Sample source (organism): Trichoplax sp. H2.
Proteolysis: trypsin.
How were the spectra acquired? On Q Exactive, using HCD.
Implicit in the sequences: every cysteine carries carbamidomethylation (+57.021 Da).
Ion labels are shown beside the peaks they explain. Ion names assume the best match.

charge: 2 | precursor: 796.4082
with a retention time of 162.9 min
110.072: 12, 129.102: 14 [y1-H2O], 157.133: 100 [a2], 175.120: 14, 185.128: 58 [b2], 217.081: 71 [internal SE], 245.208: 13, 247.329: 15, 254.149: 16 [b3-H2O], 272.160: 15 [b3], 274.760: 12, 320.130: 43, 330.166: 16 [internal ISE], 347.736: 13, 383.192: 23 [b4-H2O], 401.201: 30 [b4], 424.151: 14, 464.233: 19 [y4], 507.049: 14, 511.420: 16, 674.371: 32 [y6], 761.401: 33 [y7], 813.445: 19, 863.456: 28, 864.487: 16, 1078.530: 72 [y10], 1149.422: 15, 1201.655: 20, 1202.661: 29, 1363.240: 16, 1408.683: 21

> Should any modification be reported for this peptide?
None to report.

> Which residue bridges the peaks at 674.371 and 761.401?
The interval measures 87.030 and matches serine (S), residue mass 87.032.

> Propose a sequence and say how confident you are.
AISELSETSPLSTEK (prob. 99%)

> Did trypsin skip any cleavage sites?
No missed sites.

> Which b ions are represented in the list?
b2, b3 and b4.